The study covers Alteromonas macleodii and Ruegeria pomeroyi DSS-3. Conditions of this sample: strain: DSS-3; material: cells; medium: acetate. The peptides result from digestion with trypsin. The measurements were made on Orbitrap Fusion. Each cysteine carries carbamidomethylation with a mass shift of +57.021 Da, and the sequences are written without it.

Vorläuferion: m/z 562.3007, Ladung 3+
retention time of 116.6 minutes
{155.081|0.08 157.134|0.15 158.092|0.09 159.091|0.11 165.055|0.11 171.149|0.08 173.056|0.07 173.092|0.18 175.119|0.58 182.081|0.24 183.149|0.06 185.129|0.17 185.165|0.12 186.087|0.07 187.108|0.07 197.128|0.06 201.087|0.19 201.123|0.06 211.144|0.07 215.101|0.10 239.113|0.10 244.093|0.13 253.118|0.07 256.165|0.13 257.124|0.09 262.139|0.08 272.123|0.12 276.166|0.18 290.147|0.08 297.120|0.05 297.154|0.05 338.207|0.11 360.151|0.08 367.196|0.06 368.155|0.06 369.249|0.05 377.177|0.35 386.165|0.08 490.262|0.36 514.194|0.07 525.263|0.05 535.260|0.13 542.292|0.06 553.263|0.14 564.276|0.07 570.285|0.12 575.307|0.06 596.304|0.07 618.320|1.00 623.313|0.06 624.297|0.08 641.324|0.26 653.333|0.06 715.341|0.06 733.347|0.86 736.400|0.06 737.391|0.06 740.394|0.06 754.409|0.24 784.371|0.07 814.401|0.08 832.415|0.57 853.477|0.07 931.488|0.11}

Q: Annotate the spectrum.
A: 175.119 y1 +R, 290.147 y2 +D, 377.177 y3 +S, 490.262 y4 +L, 618.320 y6 +GA, 733.347 y7 +D, 832.415 y8 +V, 931.488 y9 +V, 201.087 b2 +AE, 386.165 b4 +GQ, 570.285 b6 +AL, 641.324 b7 +A, 754.409 b8 +L, 853.477 b9 +V, 158.092 y1-NH3, 360.151 y3-NH3, 715.341 y7-H2O, 814.401 y8-H2O, 368.155 b4-H2O, 553.263 b6-NH3, 623.313 b7-H2O, 624.297 b7-NH3, 736.400 b8-H2O, 173.092 a2, 542.292 a6, 157.134 int(AL-CO), 173.056 int(DG), 185.129 int(AL), 186.087 int(GQ), 187.108 int(VD-CO), 201.123 int(LS), 215.101 int(VD), 244.093 int(DGA), 256.165 int(ALA), 257.124 int(GQA), 272.123 int(VDG), 369.249 int(ALAL)

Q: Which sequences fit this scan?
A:
  AEGQALALVVDGALSDR (prob. 0.99)

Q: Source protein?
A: Alanine--tRNA ligase (alaS, Q5LRU1, Ruegeria pomeroyi), residues 464 to 480.

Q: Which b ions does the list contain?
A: b2, b4, b6, b7, b8 and b9.

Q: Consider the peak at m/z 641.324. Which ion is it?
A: m/z 641.324 is identified as b7, representing the first 7 residues (AEGQALA), charge 1+.

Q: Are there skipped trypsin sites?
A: Zero missed sites.